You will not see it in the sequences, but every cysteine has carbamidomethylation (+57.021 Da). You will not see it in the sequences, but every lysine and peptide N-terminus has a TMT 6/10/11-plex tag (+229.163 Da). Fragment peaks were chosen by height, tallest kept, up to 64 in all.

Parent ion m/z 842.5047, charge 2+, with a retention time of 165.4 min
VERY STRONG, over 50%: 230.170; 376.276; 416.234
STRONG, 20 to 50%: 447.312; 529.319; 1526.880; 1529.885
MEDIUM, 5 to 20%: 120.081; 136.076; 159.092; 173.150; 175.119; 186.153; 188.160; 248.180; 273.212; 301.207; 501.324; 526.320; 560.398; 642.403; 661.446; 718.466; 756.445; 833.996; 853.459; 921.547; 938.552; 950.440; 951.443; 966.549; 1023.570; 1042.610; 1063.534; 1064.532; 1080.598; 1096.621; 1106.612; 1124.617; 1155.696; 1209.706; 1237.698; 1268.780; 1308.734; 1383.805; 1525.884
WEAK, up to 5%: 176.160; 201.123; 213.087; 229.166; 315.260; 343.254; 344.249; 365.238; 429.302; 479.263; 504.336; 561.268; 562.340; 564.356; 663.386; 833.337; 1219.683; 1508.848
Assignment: ADLINN[Ammonia-loss]LGTIAK
Conf.: medium
Runners-up: none found
Observed mass: 1682.995 Da
Matched peaks:
m/z 230.17: whole tag
m/z 416.23: b2
m/z 376.28: y1
m/z 447.31: y2
m/z 529.32: b3
m/z 1124.62: b9
m/z 301.21: b1
m/z 938.55: a7
m/z 1042.61: y8
m/z 718.47: y5
m/z 560.40: y3
m/z 756.45: b5
m/z 853.46: b6
m/z 642.40: b4
m/z 1268.78: y10
m/z 273.21: a1
m/z 1023.57: b8
m/z 1237.70: b10
m/z 1155.70: y9
m/z 1096.62: a9
m/z 1308.73: b11
m/z 1106.61: b9-H2O
m/z 834.00: prec-NH3++
m/z 661.45: y4
m/z 966.55: b7
m/z 1383.81: y11
m/z 1209.71: a10
m/z 501.32: a3
m/z 429.30: y2-H2O
m/z 1219.68: b10-H2O

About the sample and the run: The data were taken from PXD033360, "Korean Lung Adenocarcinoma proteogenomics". Sample source (organism): Homo sapiens. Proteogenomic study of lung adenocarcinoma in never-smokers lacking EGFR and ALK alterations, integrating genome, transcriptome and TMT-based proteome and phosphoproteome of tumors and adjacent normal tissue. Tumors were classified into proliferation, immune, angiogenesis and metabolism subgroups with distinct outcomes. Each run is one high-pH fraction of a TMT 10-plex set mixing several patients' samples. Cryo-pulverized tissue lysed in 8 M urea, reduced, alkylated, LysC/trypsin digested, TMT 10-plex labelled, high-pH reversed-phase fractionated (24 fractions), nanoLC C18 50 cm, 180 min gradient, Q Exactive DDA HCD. Sample conditions: material: lung tissue; clinical group: never-smoker lung adenocarcinoma without EGFR or ALK alteration; extract: tryptic peptides, high-pH reversed-phase fraction, global proteome; fraction: 19. The proteins underwent trypsin digestion. Fragment spectra were generated by HCD and measured on Q Exactive.